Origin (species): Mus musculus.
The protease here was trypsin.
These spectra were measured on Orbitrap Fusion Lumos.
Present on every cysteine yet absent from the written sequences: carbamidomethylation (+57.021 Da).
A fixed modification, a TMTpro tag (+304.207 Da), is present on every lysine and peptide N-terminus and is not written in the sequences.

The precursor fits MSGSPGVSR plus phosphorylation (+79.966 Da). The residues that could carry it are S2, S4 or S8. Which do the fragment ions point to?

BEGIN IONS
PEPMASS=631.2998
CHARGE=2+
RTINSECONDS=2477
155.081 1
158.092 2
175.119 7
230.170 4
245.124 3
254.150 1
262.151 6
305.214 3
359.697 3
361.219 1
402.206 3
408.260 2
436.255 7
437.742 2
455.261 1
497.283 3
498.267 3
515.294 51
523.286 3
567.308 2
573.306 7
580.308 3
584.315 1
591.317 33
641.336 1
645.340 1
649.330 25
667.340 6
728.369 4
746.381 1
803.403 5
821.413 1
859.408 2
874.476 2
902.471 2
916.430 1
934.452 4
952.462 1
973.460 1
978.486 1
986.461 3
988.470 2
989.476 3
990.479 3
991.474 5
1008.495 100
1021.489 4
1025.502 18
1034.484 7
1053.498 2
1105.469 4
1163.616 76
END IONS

On the basis of b2 at 523.286 and b3 at 580.308, the site that fits is S4, not S2. The assignment to S4 agrees with y2 at 262.151, y3 at 361.219 and y5 at 515.294, while the assignment to S8 does not. The site turns out to be S4: MSGS[Phospho]PGVSR.

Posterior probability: 0.99
Peak annotations:
515.29,y5
649.33,b4-H3PO4
175.12,y1
436.26,b1
262.15,y2
803.40,b6-H3PO4
728.37,y8-H3PO4
523.29,b2
245.12,y2-NH3
305.21,tag ion
498.27,y5-NH3
580.31,b3
497.28,y5-H2O
902.47,b7-H3PO4
408.26,a1
158.09,y1-NH3
254.15,internal-PGV
361.22,y3
641.34,y7-H3PO4
584.32,y6-H3PO4
746.38,b5-H3PO4